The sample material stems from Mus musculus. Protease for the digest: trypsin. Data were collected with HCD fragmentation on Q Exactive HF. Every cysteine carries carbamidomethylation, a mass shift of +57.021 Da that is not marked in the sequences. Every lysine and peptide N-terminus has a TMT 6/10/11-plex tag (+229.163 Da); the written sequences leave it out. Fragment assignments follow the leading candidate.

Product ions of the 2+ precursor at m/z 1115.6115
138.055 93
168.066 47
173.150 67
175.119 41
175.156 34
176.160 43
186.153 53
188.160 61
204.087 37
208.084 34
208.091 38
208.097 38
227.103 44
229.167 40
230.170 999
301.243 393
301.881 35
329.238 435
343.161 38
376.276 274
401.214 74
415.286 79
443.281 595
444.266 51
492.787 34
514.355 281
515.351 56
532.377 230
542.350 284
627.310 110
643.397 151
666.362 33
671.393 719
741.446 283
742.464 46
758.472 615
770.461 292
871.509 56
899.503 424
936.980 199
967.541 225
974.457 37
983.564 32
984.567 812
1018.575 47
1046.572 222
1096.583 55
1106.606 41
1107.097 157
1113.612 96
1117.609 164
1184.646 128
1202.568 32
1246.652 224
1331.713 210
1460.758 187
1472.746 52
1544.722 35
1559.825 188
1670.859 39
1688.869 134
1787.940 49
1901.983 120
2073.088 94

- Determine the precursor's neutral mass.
  2229.208 Da, found by subtracting 1.00728 from the m/z and multiplying the difference by 2.

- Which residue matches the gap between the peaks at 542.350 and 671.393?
  A gap of 129.043 fits glutamate (E), residue mass 129.043.

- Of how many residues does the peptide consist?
  Number of residues: 15.

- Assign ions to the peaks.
  376.28 -> y1, 532.38 -> y2, 758.47 -> y4, 984.57 -> y6, 1113.61 -> y7, 1184.65 -> y8, 1331.71 -> y9, 666.36 -> y9^2, 1460.76 -> y10, 1559.83 -> y11, 1688.87 -> y12, 1787.94 -> y13, 1901.98 -> y14, 329.24 -> b1, 443.28 -> b2, 542.35 -> b3, 671.39 -> b4, 770.46 -> b5, 899.50 -> b6, 1046.57 -> b7, 1117.61 -> b8, 1246.65 -> b9, 1472.75 -> b11, 515.35 -> y2-17, 741.45 -> y4-17, 967.54 -> y6-17, 1096.58 -> y7-17, 1670.86 -> y12-18, 301.24 -> a1, 415.29 -> a2, 514.36 -> a3, 643.40 -> a4, 742.46 -> a5, 871.51 -> a6, 1018.58 -> a7, 1106.61 -> precursor-18^2, 1107.10 -> precursor-17^2, 227.10 -> int EP, 343.16 -> int NVE, 230.17 -> cleaved tag

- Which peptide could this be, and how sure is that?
  - VNVEVEFAEPEPERK (firm)